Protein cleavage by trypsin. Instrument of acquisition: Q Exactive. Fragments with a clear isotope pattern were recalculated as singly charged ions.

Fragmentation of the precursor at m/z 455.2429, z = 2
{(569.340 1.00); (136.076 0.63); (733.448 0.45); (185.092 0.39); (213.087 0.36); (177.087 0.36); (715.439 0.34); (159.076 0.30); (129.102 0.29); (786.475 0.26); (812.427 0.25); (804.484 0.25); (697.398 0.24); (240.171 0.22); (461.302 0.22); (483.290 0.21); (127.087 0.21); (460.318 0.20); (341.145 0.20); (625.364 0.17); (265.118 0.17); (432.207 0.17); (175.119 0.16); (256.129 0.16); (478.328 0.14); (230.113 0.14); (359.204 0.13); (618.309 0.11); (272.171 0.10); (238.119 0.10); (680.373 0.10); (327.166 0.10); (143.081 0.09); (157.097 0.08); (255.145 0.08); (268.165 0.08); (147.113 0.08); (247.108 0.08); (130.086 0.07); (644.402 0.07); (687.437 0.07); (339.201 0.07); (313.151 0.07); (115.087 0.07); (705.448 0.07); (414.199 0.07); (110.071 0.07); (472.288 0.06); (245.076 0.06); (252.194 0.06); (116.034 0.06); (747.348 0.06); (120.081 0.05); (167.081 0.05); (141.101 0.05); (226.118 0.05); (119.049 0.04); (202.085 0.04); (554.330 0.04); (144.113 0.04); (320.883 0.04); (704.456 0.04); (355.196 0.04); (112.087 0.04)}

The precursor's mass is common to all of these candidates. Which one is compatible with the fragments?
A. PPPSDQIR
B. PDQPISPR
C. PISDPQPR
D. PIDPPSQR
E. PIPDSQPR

Choose B, PDQPISPR. The number of matched b and y ions is 3 for A, 9 for B, 3 for C, 2 for D and 3 for E.

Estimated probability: 0.99
Ions assigned: 175.119 = y1, 272.171 = y2, 359.204 = y3, 472.288 = y4, 569.340 = y5, 697.398 = y6, 812.427 = y7, 213.087 = b2, 341.145 = b3, 255.145 = y2-NH3, 680.373 = y6-NH3, 185.092 = a2, 313.151 = a3, 339.201 = internal-QPI, 112.087 = imm(R-NH3)